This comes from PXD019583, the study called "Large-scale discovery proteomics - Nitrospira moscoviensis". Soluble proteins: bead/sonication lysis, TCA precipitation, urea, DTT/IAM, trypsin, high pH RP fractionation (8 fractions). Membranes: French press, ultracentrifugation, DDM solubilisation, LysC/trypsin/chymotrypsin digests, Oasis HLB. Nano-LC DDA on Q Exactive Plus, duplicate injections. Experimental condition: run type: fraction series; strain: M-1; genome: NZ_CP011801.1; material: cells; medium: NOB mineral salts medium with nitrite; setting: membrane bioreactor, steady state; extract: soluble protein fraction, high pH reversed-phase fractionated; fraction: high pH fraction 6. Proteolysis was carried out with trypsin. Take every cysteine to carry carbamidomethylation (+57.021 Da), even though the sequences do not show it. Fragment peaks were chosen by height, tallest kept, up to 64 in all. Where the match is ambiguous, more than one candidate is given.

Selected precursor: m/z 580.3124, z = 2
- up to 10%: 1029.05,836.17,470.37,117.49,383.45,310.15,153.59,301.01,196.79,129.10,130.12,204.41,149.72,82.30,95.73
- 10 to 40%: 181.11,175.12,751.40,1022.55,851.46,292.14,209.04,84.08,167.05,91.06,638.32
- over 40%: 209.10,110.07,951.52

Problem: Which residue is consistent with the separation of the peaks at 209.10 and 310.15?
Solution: The spacing comes out at 101.05. That corresponds to threonine (T), residue mass 101.05.

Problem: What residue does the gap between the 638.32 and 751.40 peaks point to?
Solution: Delta = 113.08; match: leucine or isoleucine (L/I) (residue mass 113.08).

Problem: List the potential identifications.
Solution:
* HATVIAFGSTR: very strong

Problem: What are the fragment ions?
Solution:
110.07 immonium H
175.12 y1
181.11 a2
209.10 b2
292.14 b3-18
310.15 b3
638.32 y6
751.40 y7
951.52 y9
1022.55 y10

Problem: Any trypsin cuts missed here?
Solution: The peptide contains none.